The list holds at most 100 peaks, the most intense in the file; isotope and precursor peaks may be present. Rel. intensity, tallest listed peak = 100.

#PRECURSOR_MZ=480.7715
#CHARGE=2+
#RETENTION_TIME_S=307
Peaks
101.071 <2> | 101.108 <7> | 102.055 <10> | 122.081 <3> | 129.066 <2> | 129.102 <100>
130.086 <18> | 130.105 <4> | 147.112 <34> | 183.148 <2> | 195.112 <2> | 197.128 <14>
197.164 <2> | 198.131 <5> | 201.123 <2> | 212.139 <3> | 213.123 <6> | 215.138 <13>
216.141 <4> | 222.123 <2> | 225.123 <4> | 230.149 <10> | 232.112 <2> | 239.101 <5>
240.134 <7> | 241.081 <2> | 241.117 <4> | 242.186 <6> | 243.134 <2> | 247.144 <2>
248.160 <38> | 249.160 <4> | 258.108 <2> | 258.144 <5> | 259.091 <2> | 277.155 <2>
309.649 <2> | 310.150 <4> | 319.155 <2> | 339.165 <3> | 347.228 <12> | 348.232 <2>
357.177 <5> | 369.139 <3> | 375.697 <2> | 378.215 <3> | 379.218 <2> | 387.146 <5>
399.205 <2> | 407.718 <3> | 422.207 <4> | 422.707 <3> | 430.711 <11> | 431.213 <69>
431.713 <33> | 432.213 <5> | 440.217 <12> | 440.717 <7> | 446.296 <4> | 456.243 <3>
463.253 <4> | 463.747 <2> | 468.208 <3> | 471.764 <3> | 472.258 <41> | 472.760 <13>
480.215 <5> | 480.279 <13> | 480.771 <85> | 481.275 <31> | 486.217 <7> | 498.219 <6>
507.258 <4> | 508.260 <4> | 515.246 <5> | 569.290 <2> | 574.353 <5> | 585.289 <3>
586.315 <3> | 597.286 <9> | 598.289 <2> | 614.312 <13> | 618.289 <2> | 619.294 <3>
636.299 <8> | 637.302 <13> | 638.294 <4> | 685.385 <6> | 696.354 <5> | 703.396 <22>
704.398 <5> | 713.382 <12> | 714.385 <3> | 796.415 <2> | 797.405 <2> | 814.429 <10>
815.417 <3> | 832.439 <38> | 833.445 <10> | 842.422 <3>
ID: KEEQVVTK
How sure: confident, 99%
Elemental formula: C41H73N11O15; Theoretical neutral mass: 959.5288 Da; Error: -0.3 ppm; Intensity explained: 67%; Cleavages seen: 7 of 7; Source protein: VPS9 domain-containing protein (AXG93_4875s1520, A0A176WQ45); Neutral mass: 959.528 Da; Order not shown by the fragments: none
Marked peaks: y1 147.112, y2 248.160, y3 347.228, y4 446.296, y5 574.353, y6 703.396, y7 832.439, b2 258.144, b4 515.246, b5 614.312, b6 713.382, b7 814.429, b7++ 407.718, y1-H2O 129.102, y1-NH3 130.086, y4-NH3++ 215.138, y6-H2O 685.385, y7-NH3 815.417, b2-H2O 240.134, b2-NH3 241.117, b4-NH3 498.219, b5-NH3 597.286, b6-NH3 696.354, b7-H2O 796.415, b7-NH3 797.405, b7-NH3++ 399.205, a1 101.108, a2 230.149, a5 586.315, precursor-H2O++ 471.764, precursor-NH3++ 472.258, precursor++ 480.771, internal VT 201.123, internal EE-H2O 241.081, internal EQ 258.108, internal EE 259.091, internal EQV-H2O 339.165, internal EQV 357.177, internal EQVV 456.243, internal EEQV 486.217, Q immonium 101.071, E immonium 102.055, y1-H2O iso1 130.105, y2 iso1 249.160, y3 iso1 348.232, precursor-NH3++ iso1 472.760, precursor++ iso1 481.275, b5-NH3 iso1 598.289, y6 iso1 704.398, b6 iso1 714.385, y7 iso1 833.445

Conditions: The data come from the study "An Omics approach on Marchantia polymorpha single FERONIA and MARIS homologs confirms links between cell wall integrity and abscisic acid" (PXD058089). Sample source (organism): Marchantia polymorpha. The sample: run type: fraction series; material: thallus with rhizoids; pooled conditions: Tak-1, Tak-2, Mpfer-1, Mpmri-1; extract: strong cation exchange fractionation; fraction: SCX fraction 6. Peptides were generated by digestion with trypsin. Acquired on Q Exactive Plus with HCD.